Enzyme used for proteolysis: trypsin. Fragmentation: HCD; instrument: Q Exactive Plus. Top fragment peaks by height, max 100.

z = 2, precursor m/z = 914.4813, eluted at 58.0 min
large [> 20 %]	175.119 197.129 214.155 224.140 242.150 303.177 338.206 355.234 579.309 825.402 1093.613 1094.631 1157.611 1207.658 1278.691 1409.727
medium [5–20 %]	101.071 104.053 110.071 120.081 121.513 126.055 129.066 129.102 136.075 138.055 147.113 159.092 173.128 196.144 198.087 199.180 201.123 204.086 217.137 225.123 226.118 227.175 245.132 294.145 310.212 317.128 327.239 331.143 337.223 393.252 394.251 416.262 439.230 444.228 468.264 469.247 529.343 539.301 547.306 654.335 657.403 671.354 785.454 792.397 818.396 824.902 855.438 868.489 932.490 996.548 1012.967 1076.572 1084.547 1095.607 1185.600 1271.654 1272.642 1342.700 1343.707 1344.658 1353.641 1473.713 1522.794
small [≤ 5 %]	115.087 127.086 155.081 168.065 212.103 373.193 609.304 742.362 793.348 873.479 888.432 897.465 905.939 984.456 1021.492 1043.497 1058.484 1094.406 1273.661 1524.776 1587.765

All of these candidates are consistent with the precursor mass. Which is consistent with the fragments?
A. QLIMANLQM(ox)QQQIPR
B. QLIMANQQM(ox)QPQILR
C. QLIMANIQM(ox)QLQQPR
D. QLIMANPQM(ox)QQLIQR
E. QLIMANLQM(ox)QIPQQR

D, namely QLIMANPQM(ox)QQLIQR. b and y ions with a match: 9 for A, 10 for B, 9 for C, 16 for D and 10 for E.

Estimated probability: 99%
Identified fragments: {"175.12": "y1", "303.18": "y2", "416.26": "y3", "529.34": "y4", "657.40": "y5", "785.45": "y6", "932.49": "y7", "1157.61": "y9", "579.31": "y9(2+)", "1271.65": "y10", "1342.70": "y11", "1473.71": "y12", "242.15": "b2", "355.23": "b3", "671.35": "b6", "1043.50": "b9", "1093.61": "y9-64", "547.31": "y9-64(2+)", "1207.66": "y10-64", "1278.69": "y11-64", "1409.73": "y12-64", "224.14": "b2-18", "225.12": "b2-17", "337.22": "b3-18", "338.21": "b3-17", "468.26": "b4-18", "469.25": "b4-17", "539.30": "b5-18", "654.34": "b6-17", "101.07": "a1", "214.16": "a2", "327.24": "a3", "199.18": "LI-28 internal", "212.10": "NP internal", "217.14": "IM-28 internal", "226.12": "PQ internal", "227.18": "LI internal", "245.13": "IM internal", "317.13": "MAN internal", "104.05": "immonium M", "1343.71": "y11 13C"}